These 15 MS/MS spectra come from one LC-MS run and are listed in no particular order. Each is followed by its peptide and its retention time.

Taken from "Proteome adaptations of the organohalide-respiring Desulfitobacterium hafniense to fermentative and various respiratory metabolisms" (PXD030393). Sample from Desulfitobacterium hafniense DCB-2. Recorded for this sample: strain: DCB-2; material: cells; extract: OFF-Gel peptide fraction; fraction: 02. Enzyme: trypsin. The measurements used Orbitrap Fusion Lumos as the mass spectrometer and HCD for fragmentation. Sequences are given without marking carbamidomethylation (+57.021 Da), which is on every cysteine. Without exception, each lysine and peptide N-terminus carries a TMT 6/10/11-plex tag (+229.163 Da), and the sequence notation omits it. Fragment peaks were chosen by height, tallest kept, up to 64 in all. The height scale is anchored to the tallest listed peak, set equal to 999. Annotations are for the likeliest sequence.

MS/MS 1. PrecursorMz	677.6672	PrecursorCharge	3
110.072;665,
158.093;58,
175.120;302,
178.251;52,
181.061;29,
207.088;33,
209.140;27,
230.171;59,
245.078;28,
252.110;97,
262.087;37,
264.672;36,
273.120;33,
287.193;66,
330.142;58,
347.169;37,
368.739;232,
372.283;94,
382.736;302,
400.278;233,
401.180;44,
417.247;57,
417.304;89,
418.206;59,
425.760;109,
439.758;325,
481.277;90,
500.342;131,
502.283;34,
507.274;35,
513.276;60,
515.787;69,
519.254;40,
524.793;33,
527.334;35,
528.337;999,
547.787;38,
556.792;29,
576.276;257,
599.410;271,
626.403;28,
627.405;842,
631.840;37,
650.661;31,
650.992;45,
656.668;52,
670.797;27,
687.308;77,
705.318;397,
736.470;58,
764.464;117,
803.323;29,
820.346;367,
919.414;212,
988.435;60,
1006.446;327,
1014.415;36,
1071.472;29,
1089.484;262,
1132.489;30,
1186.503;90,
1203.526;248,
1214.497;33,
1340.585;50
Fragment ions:
110.072 immonium H
158.093 y1-NH3+
175.120 y1+
230.171 tag ion
245.078 internal DE
252.110 internal HN
262.087 internal NM(+15.99)
273.120 y2-NH3+
287.193 b1+
330.142 y3-NH3+
347.169 y3+
372.283 a2+
382.736 b5++
400.278 b2+
401.180 y4-NH3+
418.206 y4+
439.758 b6++
500.342 a3+
513.276 b7++
519.254 y5+
528.337 b3+
547.787 b8-H2O++
556.792 b8++
576.276 y6+
599.410 a4+
627.405 b4+
687.308 y7-H2O+
705.318 y7+
736.470 a5+
764.464 b5+
803.323 y8-NH3+
820.346 y8+
919.414 y9+
988.435 y10-H2O+
1006.446 y10+
1089.484 y11-CH4SO+
1203.526 y12-CH4SO+
1340.585 y13-CH4SO+
Suggested sequence: GIQVHNM(+15.99)SVDEGTAGDR
ID confidence: 99%
Recorded at 55.7 min

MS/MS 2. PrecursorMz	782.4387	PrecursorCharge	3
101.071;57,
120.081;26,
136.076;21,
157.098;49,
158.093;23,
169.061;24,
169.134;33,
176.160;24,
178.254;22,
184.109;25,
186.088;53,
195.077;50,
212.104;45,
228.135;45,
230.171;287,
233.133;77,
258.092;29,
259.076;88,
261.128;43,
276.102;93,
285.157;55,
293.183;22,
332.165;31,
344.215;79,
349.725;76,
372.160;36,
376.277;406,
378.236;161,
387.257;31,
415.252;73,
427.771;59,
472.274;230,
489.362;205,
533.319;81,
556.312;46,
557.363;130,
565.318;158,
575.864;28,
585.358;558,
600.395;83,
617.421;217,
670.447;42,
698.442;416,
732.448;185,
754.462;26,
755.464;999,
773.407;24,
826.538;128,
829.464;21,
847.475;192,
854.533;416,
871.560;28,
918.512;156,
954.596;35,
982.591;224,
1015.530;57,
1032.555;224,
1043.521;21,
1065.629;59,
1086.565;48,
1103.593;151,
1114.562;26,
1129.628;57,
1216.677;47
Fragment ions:
101.071 immonium Q
157.098 internal GV
158.093 internal AN-CO
186.088 internal AN
228.135 internal VQ
230.171 tag ion
233.133 internal M(+15.99)L-CO
261.128 internal M(+15.99)L
276.102 internal QM(+15.99)
285.157 internal GVQ
332.165 internal M(+15.99)LA
344.215 b1+
376.277 y1+
387.257 a2+
415.252 b2+
472.274 b3+
489.362 y2+
557.363 a4+
585.358 b4+
600.395 y3-NH3+
617.421 y3+
670.447 a5+
698.442 b5+
732.448 y4+
755.464 b6+
826.538 a7+
829.464 y5-H2O+
847.475 y5+
854.533 b7+
918.512 y6+
954.596 a8+
982.591 b8+
1015.530 y7-NH3+
1032.555 y7+
1065.629 b9-CH4SO+
1086.565 y8-NH3+
1103.593 y8+
1129.628 b9+
1216.677 y9+
Suggested sequence: NAGLLGVQM(+15.99)LANADDQLK
ID confidence: 99%
Recorded at 100.4 min

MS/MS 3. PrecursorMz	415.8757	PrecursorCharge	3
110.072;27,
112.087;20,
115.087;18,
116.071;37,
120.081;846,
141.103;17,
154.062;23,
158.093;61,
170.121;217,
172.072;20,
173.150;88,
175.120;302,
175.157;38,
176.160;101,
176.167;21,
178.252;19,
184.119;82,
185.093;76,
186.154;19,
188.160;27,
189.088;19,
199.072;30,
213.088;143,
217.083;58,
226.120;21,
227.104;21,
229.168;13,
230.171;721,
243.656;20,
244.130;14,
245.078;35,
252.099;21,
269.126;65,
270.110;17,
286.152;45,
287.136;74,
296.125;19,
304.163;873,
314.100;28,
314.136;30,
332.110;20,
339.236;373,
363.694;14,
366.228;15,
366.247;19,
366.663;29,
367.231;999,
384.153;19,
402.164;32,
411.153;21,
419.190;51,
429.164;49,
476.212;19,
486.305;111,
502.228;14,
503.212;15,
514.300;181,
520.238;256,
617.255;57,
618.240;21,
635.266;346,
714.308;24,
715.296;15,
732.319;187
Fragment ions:
110.072 immonium H
112.087 immonium R-NH3
120.081 immonium F
158.093 y1-NH3+
175.120 y1+
184.119 b1++
185.093 internal PD-CO
189.088 internal DT-CO
199.072 internal DT-H2O
213.088 internal PD
217.083 internal DT
230.171 tag ion
245.078 internal DE
286.152 y2-H2O+
287.136 y2-NH3+
296.125 internal PDT-H2O
304.163 y2+
314.100 internal DTD-H2O
314.136 internal PDT
332.110 internal DTD
339.236 a1+
363.694 b4++
366.663 y6++
367.231 b1+
402.164 y3-NH3+
419.190 y3+
429.164 internal PDTD
486.305 a2+
502.228 y4-H2O+
503.212 y4-NH3+
514.300 b2+
520.238 y4+
617.255 y5-H2O+
618.240 y5-NH3+
635.266 y5+
714.308 y6-H2O+
715.296 y6-NH3+
732.319 y6+
Suggested sequence: HFPDTDER
ID confidence: 99%
Recorded at 52.2 min

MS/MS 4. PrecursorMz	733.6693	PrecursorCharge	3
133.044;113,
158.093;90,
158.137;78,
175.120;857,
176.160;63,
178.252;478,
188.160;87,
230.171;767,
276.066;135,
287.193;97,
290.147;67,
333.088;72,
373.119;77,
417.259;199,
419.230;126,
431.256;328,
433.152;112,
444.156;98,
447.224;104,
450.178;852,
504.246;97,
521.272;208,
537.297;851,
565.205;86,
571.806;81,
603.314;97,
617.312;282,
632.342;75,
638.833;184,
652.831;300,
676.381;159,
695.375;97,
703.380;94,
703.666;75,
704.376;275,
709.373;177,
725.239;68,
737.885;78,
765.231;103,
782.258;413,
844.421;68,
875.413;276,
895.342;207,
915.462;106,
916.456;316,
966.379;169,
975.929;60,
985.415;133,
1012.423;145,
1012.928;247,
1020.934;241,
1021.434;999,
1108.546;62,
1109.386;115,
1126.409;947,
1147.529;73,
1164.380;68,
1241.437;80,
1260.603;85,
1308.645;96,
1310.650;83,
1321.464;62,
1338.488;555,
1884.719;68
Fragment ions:
133.044 immonium C(cam)
158.093 y1-NH3+
175.120 y1+
230.171 tag ion
276.066 internal DC
287.193 b1+
290.147 y2+
333.088 internal GCD
373.119 internal PDC
419.230 a2+
431.256 b4++
433.152 y3-NH3+
444.156 internal PDCA
447.224 b2+
450.178 y3+
504.246 b3+
537.297 b6++
565.205 y4+
617.312 b7++
652.831 b8++
709.373 b9++
725.239 y5+
737.885 b10++
765.231 y6-NH3+
782.258 y6+
875.413 b12++
895.342 y7+
966.379 y8+
1109.386 y9-NH3+
1126.409 y9+
1241.437 y10+
1321.464 y11-NH3+
1338.488 y11+
Suggested sequence: GCGKPDCALGCDCDR
ID confidence: 99%
Recorded at 57.9 min

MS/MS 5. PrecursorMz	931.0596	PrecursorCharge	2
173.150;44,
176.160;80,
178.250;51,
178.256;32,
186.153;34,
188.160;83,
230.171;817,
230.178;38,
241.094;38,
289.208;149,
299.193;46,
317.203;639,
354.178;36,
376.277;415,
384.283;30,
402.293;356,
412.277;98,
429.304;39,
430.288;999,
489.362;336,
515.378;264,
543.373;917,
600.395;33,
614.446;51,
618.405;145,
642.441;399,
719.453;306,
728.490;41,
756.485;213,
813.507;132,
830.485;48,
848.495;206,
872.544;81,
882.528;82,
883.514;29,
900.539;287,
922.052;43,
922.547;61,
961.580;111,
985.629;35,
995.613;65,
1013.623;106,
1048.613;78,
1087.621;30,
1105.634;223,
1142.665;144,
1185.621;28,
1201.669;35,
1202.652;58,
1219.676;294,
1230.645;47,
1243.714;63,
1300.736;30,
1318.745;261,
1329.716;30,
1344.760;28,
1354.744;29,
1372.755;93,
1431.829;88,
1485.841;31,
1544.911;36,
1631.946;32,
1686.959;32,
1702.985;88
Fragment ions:
230.171 tag ion
289.208 a1+
317.203 b1+
376.277 y1+
402.293 a2+
412.277 b2-H2O+
430.288 b2+
489.362 y2+
515.378 a3+
543.373 b3+
600.395 y3-H2O+
614.446 a4+
618.405 y3+
642.441 b4+
719.453 y4+
728.490 a5+
756.485 b5+
813.507 b6+
830.485 y5-H2O+
848.495 y5+
872.544 a7+
882.528 b7-H2O+
883.514 b7-NH3+
900.539 b7+
922.052 precursor-H2O++
922.547 precursor-NH3++
961.580 y6+
985.629 a8+
995.613 b8-H2O+
1013.623 b8+
1048.613 y7+
1087.621 y8-H2O+
1105.634 y8+
1142.665 b9+
1201.669 y9-H2O+
1202.652 y9-NH3+
1219.676 y9+
1243.714 b10+
1300.736 y10-H2O+
1318.745 y10+
1344.760 a11+
1354.744 b11-H2O+
1372.755 b11+
1431.829 y11+
1485.841 b12+
1544.911 y12+
Suggested sequence: SLIVNGSIETELK
ID confidence: 99%
Recorded at 97.3 min

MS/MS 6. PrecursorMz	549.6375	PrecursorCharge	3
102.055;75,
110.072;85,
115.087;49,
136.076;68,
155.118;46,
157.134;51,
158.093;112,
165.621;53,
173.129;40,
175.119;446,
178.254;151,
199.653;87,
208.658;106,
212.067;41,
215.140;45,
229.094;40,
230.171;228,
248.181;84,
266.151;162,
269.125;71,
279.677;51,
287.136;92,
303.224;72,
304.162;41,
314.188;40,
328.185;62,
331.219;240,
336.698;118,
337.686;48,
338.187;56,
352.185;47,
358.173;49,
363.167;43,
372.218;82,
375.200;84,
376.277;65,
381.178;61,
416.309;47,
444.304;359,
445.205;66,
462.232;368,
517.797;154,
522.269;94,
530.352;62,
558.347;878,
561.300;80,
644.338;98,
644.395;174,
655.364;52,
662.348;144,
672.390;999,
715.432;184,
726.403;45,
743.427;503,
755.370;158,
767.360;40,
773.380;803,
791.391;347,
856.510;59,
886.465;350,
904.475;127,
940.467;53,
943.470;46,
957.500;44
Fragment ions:
102.055 immonium E
158.093 y1-NH3+
175.119 y1+
229.094 internal NN
230.171 tag ion
287.136 y2-NH3+
303.224 a1+
304.162 y2+
331.219 b1+
358.173 y3-NH3+
375.200 y3+
416.309 a2+
444.304 b2+
445.205 y4-NH3+
462.232 y4+
530.352 a3+
558.347 b3+
561.300 y5+
644.338 y6-H2O+
644.395 a4+
655.364 b4-NH3+
662.348 y6+
672.390 b4+
715.432 a5+
726.403 b5-NH3+
743.427 b5+
773.380 y7-H2O+
791.391 y7+
856.510 b6+
886.465 y8-H2O+
904.475 y8+
957.500 y9-H2O+
Suggested sequence: TINNAIETVSAER
ID confidence: 99%
Recorded at 61.4 min

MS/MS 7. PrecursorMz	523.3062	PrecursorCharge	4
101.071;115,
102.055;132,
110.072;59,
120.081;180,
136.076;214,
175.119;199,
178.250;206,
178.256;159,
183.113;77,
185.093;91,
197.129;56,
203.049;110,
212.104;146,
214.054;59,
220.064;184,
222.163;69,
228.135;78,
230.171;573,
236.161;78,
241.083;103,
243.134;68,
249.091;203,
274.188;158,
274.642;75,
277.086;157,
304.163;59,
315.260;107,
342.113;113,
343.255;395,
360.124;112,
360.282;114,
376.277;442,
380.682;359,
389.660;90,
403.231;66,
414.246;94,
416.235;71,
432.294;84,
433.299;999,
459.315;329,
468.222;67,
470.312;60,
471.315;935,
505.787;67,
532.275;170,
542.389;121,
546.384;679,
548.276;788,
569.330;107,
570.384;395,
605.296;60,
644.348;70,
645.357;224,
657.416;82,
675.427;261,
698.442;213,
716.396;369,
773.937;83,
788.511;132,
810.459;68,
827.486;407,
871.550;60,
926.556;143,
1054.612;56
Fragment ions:
101.071 immonium Q
102.055 immonium E
228.135 internal QV
230.171 tag ion
243.134 internal LE
249.091 internal TM(+15.99)
315.260 a1+
343.255 b1+
376.277 y1+
433.299 y2+
471.315 b2+
542.389 a3+
546.384 y3+
570.384 b3+
657.416 y4-H2O+
675.427 y4+
698.442 b4+
788.511 y5+
827.486 b5+
871.550 y6-CH4SO+
926.556 b6+
1054.612 b7+
Suggested sequence: IQVQEVQTM(+15.99)LELGK
ID confidence: 99%
Recorded at 98.6 min

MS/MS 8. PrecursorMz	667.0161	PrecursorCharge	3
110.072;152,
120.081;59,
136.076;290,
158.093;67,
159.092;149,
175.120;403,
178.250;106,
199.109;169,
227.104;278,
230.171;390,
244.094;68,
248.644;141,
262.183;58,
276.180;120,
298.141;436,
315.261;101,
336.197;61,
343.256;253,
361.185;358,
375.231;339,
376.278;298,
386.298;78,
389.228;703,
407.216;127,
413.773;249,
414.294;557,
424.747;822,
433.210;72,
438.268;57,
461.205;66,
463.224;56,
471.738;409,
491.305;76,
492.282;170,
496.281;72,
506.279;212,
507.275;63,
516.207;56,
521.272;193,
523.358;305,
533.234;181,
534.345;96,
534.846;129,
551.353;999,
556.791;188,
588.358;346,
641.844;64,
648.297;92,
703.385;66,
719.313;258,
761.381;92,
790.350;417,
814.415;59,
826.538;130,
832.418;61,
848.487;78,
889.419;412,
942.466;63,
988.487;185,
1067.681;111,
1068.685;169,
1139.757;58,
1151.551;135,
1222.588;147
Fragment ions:
110.072 immonium H
136.076 immonium Y
158.093 y1-NH3+
159.092 immonium W
175.120 y1+
199.109 internal PE-CO
227.104 internal PE
230.171 tag ion
244.094 internal GDA
276.180 b3++
298.141 internal PEA
315.261 a1+
343.256 b1+
361.185 y3+
386.298 a2+
389.228 b5++
414.294 b2+
424.747 b6++
461.205 internal PEAY
463.224 internal EAYV
506.279 b7++
516.207 y5-NH3+
523.358 a3+
533.234 y5+
551.353 b3+
719.313 y6+
790.350 y7+
848.487 b6+
889.419 y8+
988.487 y9+
1151.551 y10+
1222.588 y11+
Suggested sequence: LAHPEAYVVAWGDADR
ID confidence: 99%
Recorded at 89.2 min

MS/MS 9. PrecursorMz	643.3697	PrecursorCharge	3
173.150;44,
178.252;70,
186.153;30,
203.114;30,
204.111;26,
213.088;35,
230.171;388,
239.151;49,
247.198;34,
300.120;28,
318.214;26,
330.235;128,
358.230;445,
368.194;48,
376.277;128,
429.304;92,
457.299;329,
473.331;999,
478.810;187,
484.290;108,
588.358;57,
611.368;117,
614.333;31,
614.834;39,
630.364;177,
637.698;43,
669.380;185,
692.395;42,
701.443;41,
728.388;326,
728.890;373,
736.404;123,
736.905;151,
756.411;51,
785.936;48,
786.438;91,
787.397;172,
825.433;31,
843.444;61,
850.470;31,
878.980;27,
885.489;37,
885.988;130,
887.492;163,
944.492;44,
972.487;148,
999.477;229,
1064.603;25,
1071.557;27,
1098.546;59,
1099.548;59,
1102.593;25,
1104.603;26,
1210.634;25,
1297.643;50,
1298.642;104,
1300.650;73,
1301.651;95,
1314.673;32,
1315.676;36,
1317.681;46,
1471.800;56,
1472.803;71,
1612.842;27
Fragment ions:
213.088 internal PD
230.171 tag ion
300.120 internal PDS
330.235 a1+
358.230 b1+
376.277 y1+
429.304 a2+
457.299 b2+
473.331 y2+
478.810 y6++
484.290 internal VRID
588.358 y3+
614.333 b9++
614.834 b9++ isotope
630.364 y9++
637.698 precursor-NH3+++
669.380 b4+
701.443 y4+
728.388 b11++
728.890 b11++ isotope
736.404 y11++
736.905 y11++ isotope
756.411 b5+
785.936 y12++
786.438 y12++ isotope
825.433 b6-H2O+
843.444 b6+
944.492 a7+
972.487 b7+
1071.557 b8+
1210.634 b9-NH3+
1471.800 y11+
1472.803 y11+ isotope
Suggested sequence: QVPDSSEVRIDPK
ID confidence: 99%
Recorded at 72.2 min

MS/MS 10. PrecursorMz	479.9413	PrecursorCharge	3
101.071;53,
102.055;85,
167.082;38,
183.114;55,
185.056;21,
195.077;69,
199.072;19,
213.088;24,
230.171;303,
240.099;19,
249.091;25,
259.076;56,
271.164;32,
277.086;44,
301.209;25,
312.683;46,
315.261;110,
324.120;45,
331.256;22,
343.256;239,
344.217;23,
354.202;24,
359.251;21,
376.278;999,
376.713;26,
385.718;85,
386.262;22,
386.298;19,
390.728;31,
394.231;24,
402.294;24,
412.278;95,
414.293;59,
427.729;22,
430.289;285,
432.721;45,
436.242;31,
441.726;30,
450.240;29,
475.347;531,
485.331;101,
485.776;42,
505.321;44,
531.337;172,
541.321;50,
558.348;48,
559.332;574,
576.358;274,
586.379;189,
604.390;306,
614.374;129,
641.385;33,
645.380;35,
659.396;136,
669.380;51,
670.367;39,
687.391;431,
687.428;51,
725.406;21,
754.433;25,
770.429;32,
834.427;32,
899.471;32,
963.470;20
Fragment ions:
101.071 immonium Q
102.055 immonium E
230.171 tag ion
249.091 internal M(+15.99)E-CO
259.076 internal M(+15.99)E-H2O
277.086 internal M(+15.99)E
315.261 a1+
343.256 b1+
359.251 y1-NH3+
376.278 y1+
402.294 a2+
412.278 b2-H2O+
430.289 b2+
475.347 y2+
531.337 a3+
541.321 b3-H2O+
559.332 b3+
586.379 y3-H2O+
604.390 y3+
659.396 a4+
669.380 b4-H2O+
670.367 b4-NH3+
687.391 b4+
687.428 y4-CH4SO+
770.429 b5-CH4SO+
834.427 b5+
899.471 b6-CH4SO+
963.470 b6+
Suggested sequence: ISEQM(+15.99)EVK
ID confidence: 99%
Recorded at 64.1 min

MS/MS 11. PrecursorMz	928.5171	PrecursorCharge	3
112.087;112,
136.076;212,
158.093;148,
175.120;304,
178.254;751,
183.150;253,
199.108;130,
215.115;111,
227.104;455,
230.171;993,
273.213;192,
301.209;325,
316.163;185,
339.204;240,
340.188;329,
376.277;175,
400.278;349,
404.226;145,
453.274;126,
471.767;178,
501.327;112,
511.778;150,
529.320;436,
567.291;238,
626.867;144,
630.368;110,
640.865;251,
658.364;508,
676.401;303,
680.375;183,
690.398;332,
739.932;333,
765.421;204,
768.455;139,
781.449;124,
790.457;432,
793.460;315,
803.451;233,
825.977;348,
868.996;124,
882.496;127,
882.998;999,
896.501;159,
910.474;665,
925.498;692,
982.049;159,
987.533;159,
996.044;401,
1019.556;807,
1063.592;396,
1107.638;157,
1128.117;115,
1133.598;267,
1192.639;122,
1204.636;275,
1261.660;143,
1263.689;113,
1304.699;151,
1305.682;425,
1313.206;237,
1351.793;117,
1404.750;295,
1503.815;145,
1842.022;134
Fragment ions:
112.087 immonium R-NH3
136.076 immonium Y
158.093 y1-NH3+
175.120 y1+
199.108 internal PE-CO
215.115 y2-NH3+
227.104 internal PE
230.171 tag ion
273.213 a1+
301.209 b1+
316.163 y3-NH3+
339.204 internal PIQ
340.188 internal PEL
400.278 b2+
404.226 y4+
453.274 internal PELI
471.767 b6++
501.327 a3+
511.778 b7-NH3++
529.320 b3+
567.291 y5+
630.368 a4+
640.865 b9++
658.364 b4+
680.375 y6+
690.398 b10++
739.932 b11++
781.449 b12-H2O++
790.457 b12++
793.460 y7+
825.977 b13++
882.998 b14++
925.498 b6-NH3+
987.533 b16-NH3++
996.044 b16++
1019.556 y9+
1063.592 y19++
1128.117 y20++
1133.598 y10+
1192.639 y21++
1204.636 y11+
1263.689 b9-NH3+
1305.682 y12+
1404.750 y13+
1503.815 y14+
1842.022 y17+
Suggested sequence: AVEEQRPIQVVTANPELIYATGR
ID confidence: 99%
Recorded at 91.2 min

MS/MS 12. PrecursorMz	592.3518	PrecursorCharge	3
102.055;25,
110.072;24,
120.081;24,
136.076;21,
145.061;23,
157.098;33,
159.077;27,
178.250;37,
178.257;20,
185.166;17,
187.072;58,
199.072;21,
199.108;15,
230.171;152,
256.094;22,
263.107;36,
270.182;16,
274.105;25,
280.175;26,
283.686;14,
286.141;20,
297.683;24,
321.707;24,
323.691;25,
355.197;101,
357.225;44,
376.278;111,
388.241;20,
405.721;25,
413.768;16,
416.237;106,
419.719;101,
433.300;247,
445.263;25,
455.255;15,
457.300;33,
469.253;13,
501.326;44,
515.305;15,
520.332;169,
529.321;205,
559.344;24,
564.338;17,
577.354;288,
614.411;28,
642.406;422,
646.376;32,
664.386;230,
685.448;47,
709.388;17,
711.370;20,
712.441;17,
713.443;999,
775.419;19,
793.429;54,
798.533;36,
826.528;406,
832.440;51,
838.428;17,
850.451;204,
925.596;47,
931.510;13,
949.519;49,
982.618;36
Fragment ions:
102.055 immonium E
145.061 internal SG
157.098 internal VG
159.077 internal GE-CO
187.072 internal GE
230.171 tag ion
256.094 internal GES-H2O
270.182 internal IVG
274.105 internal GES
280.175 y4-H2O++
286.141 internal VGE
323.691 y5-H2O++
376.278 y1+
388.241 a2+
416.237 b2+
433.300 y2+
501.326 a3+
520.332 y3+
529.321 b3+
559.344 y4-H2O+
577.354 y4+
614.411 a4+
642.406 b4+
646.376 y5-H2O+
664.386 y5+
685.448 a5+
713.443 b5+
775.419 y6-H2O+
793.429 y6+
798.533 a6+
826.528 b6+
832.440 y7-H2O+
850.451 y7+
925.596 b7+
931.510 y8-H2O+
949.519 y8+
982.618 b8+
Suggested sequence: GEILAIVGESGSGK
ID confidence: 99%
Recorded at 98.3 min

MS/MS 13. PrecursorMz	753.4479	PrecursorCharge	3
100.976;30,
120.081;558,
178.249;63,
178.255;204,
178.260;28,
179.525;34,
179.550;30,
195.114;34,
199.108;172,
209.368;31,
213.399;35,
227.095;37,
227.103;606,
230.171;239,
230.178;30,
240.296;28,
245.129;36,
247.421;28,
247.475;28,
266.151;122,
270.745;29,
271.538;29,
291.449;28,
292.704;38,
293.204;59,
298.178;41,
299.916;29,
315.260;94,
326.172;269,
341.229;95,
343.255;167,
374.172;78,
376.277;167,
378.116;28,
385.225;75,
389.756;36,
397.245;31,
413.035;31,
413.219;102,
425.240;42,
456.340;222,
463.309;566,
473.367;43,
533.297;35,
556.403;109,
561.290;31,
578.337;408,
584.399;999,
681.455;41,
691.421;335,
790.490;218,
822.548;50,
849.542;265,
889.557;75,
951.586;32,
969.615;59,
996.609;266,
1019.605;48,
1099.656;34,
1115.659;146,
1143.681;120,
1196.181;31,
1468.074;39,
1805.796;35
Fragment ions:
120.081 immonium F
195.114 internal PP
199.108 internal PE-CO
227.103 internal PE
230.171 tag ion
245.129 internal FP
266.151 internal PPA
315.260 a1+
326.172 internal PEV
343.255 b1+
374.172 internal FPE
376.277 y1+
413.219 internal PPAF
425.240 internal PEVV
456.340 b2+
463.309 y2+
556.403 a3+
578.337 y3+
584.399 b3+
681.455 b4+
691.421 y4+
790.490 y5+
849.542 b6+
889.557 y6+
996.609 b7+
1115.659 y8+
1143.681 b8+
Suggested sequence: ILQPPAFFPEVVLDSK
ID confidence: 99%
Recorded at 125.1 min

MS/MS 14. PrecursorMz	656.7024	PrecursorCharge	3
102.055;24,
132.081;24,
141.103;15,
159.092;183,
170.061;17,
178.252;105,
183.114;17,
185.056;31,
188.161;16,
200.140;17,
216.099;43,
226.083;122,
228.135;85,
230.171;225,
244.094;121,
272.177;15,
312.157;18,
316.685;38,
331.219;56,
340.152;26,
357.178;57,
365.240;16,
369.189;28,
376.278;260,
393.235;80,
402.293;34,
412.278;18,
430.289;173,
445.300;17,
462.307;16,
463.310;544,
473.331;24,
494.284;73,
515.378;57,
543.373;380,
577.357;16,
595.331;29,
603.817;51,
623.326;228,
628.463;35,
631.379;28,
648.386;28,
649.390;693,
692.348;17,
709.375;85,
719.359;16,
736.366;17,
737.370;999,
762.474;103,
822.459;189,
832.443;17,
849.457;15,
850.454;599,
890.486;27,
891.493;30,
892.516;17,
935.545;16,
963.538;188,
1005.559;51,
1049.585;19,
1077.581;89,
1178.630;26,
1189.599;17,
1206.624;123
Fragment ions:
102.055 immonium E
159.092 immonium W
200.140 internal NI-CO
216.099 internal EN-CO
226.083 internal EN-H2O
228.135 internal NI
230.171 tag ion
244.094 internal EN
316.685 y3-NH3++
357.178 internal ENI
365.240 a1+
376.278 y1+
393.235 b1+
445.300 y2-H2O+
463.310 y2+
494.284 b2+
595.331 a3+
623.326 b3+
631.379 y3-H2O+
649.390 y3+
709.375 a4+
719.359 b4-H2O+
737.370 b4+
762.474 y4+
822.459 a5+
832.443 b5-H2O+
850.454 b5+
935.545 a6+
963.538 b6+
1005.559 y6+
1049.585 a7+
1077.581 b7+
1178.630 a8+
1189.599 b8-NH3+
1206.624 b8+
Suggested sequence: YTENILNEIWSK
ID confidence: 99%
Recorded at 116.7 min

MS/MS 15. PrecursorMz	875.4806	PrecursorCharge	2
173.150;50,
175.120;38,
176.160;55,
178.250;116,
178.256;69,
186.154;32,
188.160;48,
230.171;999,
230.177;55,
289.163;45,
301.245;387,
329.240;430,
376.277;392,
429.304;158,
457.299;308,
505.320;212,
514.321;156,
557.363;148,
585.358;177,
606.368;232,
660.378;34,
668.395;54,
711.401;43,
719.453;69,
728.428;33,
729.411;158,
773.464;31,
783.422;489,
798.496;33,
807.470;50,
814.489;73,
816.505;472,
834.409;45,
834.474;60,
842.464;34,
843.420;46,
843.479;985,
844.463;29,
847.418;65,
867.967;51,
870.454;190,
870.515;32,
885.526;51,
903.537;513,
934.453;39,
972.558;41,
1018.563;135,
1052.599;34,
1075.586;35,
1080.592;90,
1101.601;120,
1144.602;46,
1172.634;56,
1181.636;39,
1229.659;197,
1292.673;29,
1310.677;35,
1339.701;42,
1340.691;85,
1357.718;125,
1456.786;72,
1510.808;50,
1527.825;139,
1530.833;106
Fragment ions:
230.171 tag ion
301.245 a1+
329.240 b1+
376.277 y1+
429.304 a2+
457.299 b2+
505.320 y2+
514.321 b3+
557.363 a4+
585.358 b4+
606.368 y3+
668.395 b5-CH4SO+
719.453 y4+
783.422 b6-CH4SO+
798.496 y5-H2O+
816.505 y5+
843.479 precursor-CH4SO++
847.418 b6+
870.454 b7-CH4SO+
885.526 y6-H2O+
903.537 y6+
934.453 b7+
1018.563 y7+
1080.592 b9-CH4SO+
1101.601 y8-CH4SO+
1172.634 y9-CH4SO+
1181.636 b10-CH4SO+
1229.659 y10-CH4SO+
1310.677 b11-CH4SO+
1357.718 y11-CH4SO+
Suggested sequence: VQGAM(+15.99)DSPLTEK
ID confidence: 99%
Recorded at 72.6 min